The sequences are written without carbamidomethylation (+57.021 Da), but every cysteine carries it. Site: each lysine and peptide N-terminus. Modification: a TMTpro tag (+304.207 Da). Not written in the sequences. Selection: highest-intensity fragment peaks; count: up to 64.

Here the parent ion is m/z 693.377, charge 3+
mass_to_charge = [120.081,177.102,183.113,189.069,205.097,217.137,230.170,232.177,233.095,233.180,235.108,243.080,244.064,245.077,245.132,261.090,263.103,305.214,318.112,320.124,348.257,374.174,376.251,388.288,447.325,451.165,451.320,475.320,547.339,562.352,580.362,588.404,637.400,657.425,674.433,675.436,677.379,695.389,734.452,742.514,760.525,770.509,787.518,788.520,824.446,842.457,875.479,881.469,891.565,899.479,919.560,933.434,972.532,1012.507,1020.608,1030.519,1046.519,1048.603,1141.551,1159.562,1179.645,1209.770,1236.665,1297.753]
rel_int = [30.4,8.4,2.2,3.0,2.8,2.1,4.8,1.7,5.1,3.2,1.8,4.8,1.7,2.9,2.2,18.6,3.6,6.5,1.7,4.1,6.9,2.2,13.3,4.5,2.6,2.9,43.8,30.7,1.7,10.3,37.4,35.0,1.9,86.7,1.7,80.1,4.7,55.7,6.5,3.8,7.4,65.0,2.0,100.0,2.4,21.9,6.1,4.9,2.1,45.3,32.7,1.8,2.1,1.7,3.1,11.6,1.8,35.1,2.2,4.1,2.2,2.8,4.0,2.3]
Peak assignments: imm. F 120.081; internal GF-CO 177.102; internal MG 189.069; internal GF 205.097; internal LM-CO 217.137; internal ME-CO 233.095; internal FD-CO 235.108; internal ME-H2O 243.080; internal DE 245.077; internal LM 245.132; internal ME 261.090; internal FD 263.103; cleaved tag 305.214; internal EMG 318.112; internal GFD 320.124; a1 348.257; internal LME 374.174; b1 376.251; a2 447.325; internal MGFD 451.165; y1 451.320; b2 475.320; y2-H2O 562.352; y2 580.362; b3 588.404; b4-H2O 657.425; b4 675.436; y3-H2O 677.379; y3 695.389; a5 760.525; b5-H2O 770.509; b5 788.520; y4-H2O 824.446; y4 842.457; y5-H2O 881.469; a6 891.565; y5 899.479; b6 919.560; y6-H2O 1012.507; a7 1020.608; y6 1030.519; b7 1048.603; y7-H2O 1141.551; y7 1159.562; b8 1179.645; b9 1236.665
Possible peptides:
1. AVISLMEMGFDEK (0.99)
Modifications: only the fixed ones; Molecular formula: C80[13C]14H154N16[15N]4O27S2; Calculated mass: 2077.1085 Da; Intensity explained: 94%; Backbone bonds with an ion: 12 of 12; Residues the ladder does not order: none

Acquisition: Sample: Rattus norvegicus. The sample: material: hippocampus; time: aged (70 weeks old at start); tmt mix: ethanol gavage and water gavage rats; fraction: 9. The peptides come from proteins digested with trypsin. Mass spectrometer used: Q Exactive HF.